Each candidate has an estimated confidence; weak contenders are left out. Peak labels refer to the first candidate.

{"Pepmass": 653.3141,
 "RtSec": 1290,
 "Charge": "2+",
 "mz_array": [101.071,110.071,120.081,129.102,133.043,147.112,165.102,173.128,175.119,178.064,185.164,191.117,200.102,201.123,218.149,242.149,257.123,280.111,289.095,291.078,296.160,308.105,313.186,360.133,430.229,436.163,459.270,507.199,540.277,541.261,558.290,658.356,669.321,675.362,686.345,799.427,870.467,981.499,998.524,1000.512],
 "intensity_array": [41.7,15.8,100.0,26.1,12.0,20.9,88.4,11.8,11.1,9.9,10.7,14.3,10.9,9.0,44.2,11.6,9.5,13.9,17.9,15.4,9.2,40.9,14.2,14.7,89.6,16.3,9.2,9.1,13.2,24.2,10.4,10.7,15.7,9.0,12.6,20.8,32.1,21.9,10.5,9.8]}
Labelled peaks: 147.112 -> y1; 218.149 -> y2; 430.229 -> y4; 558.290 -> y5; 686.345 -> y6; 799.427 -> y7; 870.467 -> y8; 998.524 -> y9; 308.105 -> b2; 436.163 -> b3; 507.199 -> b4; 129.102 -> y1-H2O; 201.123 -> y2-NH3; 540.277 -> y5-H2O; 541.261 -> y5-NH3; 669.321 -> y6-NH3; 981.499 -> y9-NH3; 280.111 -> a2; 200.102 -> int QA; 242.149 -> int LQ; 257.123 -> int QQ; 289.095 -> int C(cam)Q; 313.186 -> int QAL; 360.133 -> int C(cam)QA; 101.071 -> imm(Q); 120.081 -> imm(F); 133.043 -> imm(C(cam))
Leading candidate: FC(cam)QALQQPDAK
ID confidence: 99%
PTMs: carbamidomethylation on C2
Error: -3.6 ppm
Matched intensity: 75%
Bond coverage: 8 of 10

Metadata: Sample from Homo sapiens. Recorded for this sample: run type: fraction series; strain: MHCC97H; material: cells; health: hepatocellular carcinoma; method: Q Exactive, data-dependent LC-MS/MS. Note that fragmentation was by HCD.